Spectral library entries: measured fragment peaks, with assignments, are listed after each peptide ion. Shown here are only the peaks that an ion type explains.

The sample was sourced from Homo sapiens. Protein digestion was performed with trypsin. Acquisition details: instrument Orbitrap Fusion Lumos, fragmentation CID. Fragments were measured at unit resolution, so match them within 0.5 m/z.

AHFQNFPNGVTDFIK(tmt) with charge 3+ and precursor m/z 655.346
376.31	36	y1
377.28	9	y1 iso1
489.42	27	y2
490.39	12	y2 iso1
557.16	9	b10²⁺
607.54	10	b11²⁺
631.75	100	y14³⁺
636.51	7	y3
745.44	8	b6
751.47	5	y4
752.53	3	y4 iso1
795.33	33	b14²⁺
852.54	8	y5
853.52	5	y5 iso1
1013.43	2	b9
Estimated confidence: 99%

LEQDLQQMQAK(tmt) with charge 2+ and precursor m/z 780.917
243.15	2	b2
371.23	7	b3
376.30	63	y1
447.36	71	y2
468.22	9	b4-H2O
486.29	14	b4
557.39	4	y3-H2O
558.34	7	y3-NH3
571.35	10	a5
575.44	88	y3
581.37	8	b5-H2O
599.35	37	b5
651.08	19	y9-H2O²⁺
659.90	51	y9²⁺
689.48	3	y4-NH3
706.48	91	y4
707.39	3	y4 iso1
709.38	7	b6-H2O
710.39	8	b6-NH3
724.39	5	y10²⁺
727.40	44	b6
728.52	3	b6 iso1
772.16	24	prec-H2O²⁺
816.48	6	y5-H2O
817.48	12	y5-NH3
834.54	100	y5
837.45	8	b7-H2O
838.44	8	b7-NH3
855.47	38	b7
856.39	3	b7 iso1
944.54	4	y6-H2O
945.54	16	y6-NH3
962.58	89	y6
963.59	3	y6 iso1
968.47	6	b8-H2O
969.50	9	b8-NH3
986.49	42	b8
987.52	3	b8 iso1
1075.66	21	y7
1096.55	5	b9-H2O
1097.54	8	b9-NH3
1114.53	34	b9
1115.45	3	b9 iso1
1167.60	6	b10-H2O
1168.60	10	b10-NH3
1185.58	51	b10
1186.68	3	b10 iso1
1190.65	24	y8
1318.74	3	y9
Estimated confidence: 99%